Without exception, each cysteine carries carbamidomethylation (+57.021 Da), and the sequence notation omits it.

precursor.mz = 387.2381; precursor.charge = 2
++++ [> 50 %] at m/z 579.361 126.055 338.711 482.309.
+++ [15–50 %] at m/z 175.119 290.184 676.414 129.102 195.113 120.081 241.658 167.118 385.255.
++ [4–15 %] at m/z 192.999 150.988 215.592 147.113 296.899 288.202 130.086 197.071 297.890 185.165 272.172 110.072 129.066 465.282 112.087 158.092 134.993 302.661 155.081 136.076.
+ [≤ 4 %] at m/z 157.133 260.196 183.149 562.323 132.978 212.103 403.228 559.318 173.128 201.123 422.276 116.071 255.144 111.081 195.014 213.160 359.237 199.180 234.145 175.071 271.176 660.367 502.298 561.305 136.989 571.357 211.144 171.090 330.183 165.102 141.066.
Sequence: PPPPLPR
P(correct): 0.50
Runners-up: PPPPIPR (0.50)
Precursor neutral mass: 772.462 Da
Fragment ions (first sequence):
m/z 579.361: y5+
m/z 338.711: y6++
m/z 482.309: y4+
m/z 175.119: y1+
m/z 290.184: y5++
m/z 676.414: y6+
m/z 195.113: b2+
m/z 241.658: y4++
m/z 167.118: a2+
m/z 385.255: y3+
m/z 272.172: y2+
m/z 465.282: y4-NH3+
m/z 112.087: imm R-NH3
m/z 158.092: y1-NH3+
m/z 183.149: internal PL-CO
m/z 255.144: y2-NH3+
m/z 502.298: b5+
m/z 211.144: internal PL

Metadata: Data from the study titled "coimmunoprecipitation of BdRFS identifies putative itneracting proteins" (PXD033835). Sample source (organism): Brachypodium distachyon. Recorded for this sample: material: leaf; health: healthy; extract: co-immunoprecipitation eluate, in-gel trypsin digest. The digesting enzyme was trypsin. Acquisition details: instrument Q Exactive HF, fragmentation HCD.